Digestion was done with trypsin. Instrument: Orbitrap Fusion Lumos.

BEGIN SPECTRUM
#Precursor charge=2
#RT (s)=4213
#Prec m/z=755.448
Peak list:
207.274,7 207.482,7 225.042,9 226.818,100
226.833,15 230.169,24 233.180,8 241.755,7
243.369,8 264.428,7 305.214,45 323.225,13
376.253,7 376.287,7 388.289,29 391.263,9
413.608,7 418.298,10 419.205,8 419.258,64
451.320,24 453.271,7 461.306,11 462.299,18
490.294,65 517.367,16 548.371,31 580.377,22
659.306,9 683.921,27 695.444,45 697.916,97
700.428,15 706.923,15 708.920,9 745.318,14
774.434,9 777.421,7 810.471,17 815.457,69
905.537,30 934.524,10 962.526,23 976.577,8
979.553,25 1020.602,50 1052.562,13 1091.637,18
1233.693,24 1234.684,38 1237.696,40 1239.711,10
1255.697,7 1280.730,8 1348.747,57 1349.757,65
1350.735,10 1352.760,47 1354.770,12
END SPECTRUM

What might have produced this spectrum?
1) (tmtpro)-NAPLDFK(tmtpro)P (0.99)

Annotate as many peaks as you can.
m/z 697.916: b7^2
m/z 815.457: b5
m/z 490.294: b2
m/z 419.258: b1
m/z 1020.602: y6
m/z 305.214: cleaved tag
m/z 695.444: y3
m/z 548.371: y2
m/z 905.537: y5-18
m/z 962.526: b6
m/z 462.299: a2
m/z 1091.637: y7
m/z 810.471: y4
m/z 700.428: b4
m/z 934.524: a6
m/z 391.263: a1
m/z 453.271: y5-18^2

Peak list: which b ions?
b1, b2, b4, b5, b6 and b7.

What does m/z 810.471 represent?
Identity of m/z 810.471: y4 - the last 4 residues (DFKP), charge 1+.